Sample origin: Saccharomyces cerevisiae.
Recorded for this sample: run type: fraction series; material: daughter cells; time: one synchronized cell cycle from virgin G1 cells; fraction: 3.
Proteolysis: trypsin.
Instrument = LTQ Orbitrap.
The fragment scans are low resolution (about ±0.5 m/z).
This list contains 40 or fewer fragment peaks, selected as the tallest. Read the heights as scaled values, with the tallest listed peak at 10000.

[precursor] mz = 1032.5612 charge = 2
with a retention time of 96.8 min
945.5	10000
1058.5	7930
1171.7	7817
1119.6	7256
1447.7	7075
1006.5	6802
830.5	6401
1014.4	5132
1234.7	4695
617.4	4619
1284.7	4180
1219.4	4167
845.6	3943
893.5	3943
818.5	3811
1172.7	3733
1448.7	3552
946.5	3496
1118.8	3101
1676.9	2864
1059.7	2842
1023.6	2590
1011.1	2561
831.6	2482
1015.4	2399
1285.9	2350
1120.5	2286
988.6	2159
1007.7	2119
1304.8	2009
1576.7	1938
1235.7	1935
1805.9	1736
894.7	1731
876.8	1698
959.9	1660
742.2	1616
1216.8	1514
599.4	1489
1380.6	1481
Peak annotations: {"y(7)": 830.5, "y(8) +D": 945.5, "y(9) +I": 1058.5, "y(10) +L": 1171.7, "y(11) +L": 1284.7, "y(12) +Y": 1447.7, "y(13) +E": 1576.7, "b(5)": 617.4, "b(7) +YL": 893.5, "b(8) +L": 1006.5, "b(9) +I": 1119.6, "b(10) +D": 1234.7, "b(14)": 1676.9, "b(8)-H2O": 988.6, "precursor-H2O²⁺": 1023.6, "y(7)+i": 831.6, "b(7)+i": 894.7, "y(8)+i": 946.5, "y(9)+i": 1059.7, "b(9)+i": 1120.5, "y(10)+i": 1172.7, "b(10)+i": 1235.7, "y(11)+i": 1285.9, "y(12)+i": 1448.7}
Best match: KTEEEYLLIDESLLQLK
Confidence: 0.99
Mods: none
Chemical formula: C93H154N20O32
Monoisotopic mass: 2063.1038 Da
Precursor mass error: +2.0 ppm
Explained intensity: 72%
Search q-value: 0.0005
Source protein: Altered inheritance of mitochondria protein 9, mitochondrial (AIM9, P40053)
Residues: 528-544
Neutral mass: 2063.108 Da
Residues the ladder does not order: K1-E4, E11-L14, Q15-K17